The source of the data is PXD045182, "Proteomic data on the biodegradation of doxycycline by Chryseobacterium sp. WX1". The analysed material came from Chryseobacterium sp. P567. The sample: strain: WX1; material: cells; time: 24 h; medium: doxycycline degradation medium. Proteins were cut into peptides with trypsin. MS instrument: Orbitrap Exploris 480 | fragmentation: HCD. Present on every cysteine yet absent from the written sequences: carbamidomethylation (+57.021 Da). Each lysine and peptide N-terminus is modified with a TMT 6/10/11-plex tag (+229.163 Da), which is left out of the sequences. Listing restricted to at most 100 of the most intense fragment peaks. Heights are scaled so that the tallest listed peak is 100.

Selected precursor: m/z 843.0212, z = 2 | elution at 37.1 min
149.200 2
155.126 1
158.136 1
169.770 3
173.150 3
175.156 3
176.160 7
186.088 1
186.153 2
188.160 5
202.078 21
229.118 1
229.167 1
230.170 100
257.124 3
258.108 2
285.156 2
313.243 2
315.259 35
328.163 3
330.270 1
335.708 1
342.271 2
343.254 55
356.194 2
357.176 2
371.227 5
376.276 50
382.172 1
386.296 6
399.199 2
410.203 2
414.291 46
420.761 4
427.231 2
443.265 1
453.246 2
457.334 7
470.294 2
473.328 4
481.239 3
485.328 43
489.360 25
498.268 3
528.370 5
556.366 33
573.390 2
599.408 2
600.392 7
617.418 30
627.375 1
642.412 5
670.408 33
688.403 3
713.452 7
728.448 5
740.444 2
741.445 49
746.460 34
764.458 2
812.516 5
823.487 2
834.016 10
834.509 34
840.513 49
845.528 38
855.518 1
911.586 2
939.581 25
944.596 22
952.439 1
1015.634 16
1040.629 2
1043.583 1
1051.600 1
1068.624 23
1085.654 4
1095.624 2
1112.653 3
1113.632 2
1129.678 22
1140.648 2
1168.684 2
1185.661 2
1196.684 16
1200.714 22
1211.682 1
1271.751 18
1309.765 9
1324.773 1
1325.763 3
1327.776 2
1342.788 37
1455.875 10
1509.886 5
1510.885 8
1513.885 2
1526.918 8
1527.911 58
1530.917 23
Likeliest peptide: IAAANAVVEQLK 0.99
Theoretical neutral mass: 1684.0289 Da; From protein: Large ribosomal subunit protein bL9 (rplI, A0A411DL22); Location: 62-73; Precursor neutral mass: 1684.028 Da; Specificity: one end was not made by the enzyme
Annotated peaks: y1 376.276; y2 489.360; y3 617.418; y4 746.460; y5 845.528; y6 944.596; y7 1015.634; y8 1129.678; y9 1200.714; y10 1271.751; y11 1342.788; b1 343.254; b2 414.291; b3 485.328; b4 556.366; b5 670.408; b6 741.445; b7 840.513; b8 939.581; b9 1068.624; b10 1196.684; b11 1309.765; y3-H2O 599.408; y3-NH3 600.392; y4-H2O 728.448; y8-NH3 1112.653; y10-H2O(2+) 627.375; y11-H2O 1324.773; y11-NH3 1325.763; b7-NH3 823.487; b9-NH3 1051.600; a1 315.259; a2 386.296; a3 457.334; a4 528.370; a5 642.412; a6 713.452; a7 812.516; a8 911.586; a9 1040.629; a10 1168.684; precursor-H2O(2+) 834.016; precursor-NH3(2+) 834.509; internal AN 186.088; internal VE 229.118; internal AAN 257.124; internal EQ 258.108; internal NAV 285.156; internal AAAN 328.163; internal ANAV 356.194; internal VEQ 357.176; whole tag 230.170